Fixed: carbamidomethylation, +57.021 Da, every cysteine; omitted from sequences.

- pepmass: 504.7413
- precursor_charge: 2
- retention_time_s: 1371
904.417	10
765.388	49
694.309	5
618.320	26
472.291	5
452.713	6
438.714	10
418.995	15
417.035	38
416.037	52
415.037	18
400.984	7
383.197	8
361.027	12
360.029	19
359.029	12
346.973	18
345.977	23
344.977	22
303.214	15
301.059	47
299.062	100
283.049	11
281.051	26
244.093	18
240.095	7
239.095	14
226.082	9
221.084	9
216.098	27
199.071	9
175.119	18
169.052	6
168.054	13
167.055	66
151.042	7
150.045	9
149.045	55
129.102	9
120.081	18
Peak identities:
175.119: y1
303.214: y2
618.320: y5
765.388: y6
383.197: y6++
244.093: b2
438.714: y7-H2O++
226.082: b2-H2O
216.098: a2
120.081: immonium F
Rank 1: NEFDAEKR
Confidence in the match: 0.99
Competing matches: none close
Modifications: none | Elemental formula: C42H65N13O16 | Calculated monoisotopic mass: 1007.4672 Da | Precursor error: +0.8 ppm | Explained intensity: 23% | Bonds covered: 4 of 7 | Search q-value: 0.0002 | Protein match: Rab family GTPase (EHI_005460, A0A8U0WP83) | Observed mass: 1007.468 Da | Order not shown by the fragments: N1-E2, D4-E6

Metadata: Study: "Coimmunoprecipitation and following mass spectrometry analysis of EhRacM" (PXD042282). Taxon: Entamoeba histolytica HM-1:IMSS. Experimental condition: strain: HM-1:IMSS; material: trophozoites; genotype: empty vector (pEhEx-HA mock); treatment: DSP crosslinking; medium: BIS medium; extract: anti-HA co-immunoprecipitation eluate. The digest was prepared with trypsin. Spectra were acquired on Orbitrap Fusion Lumos.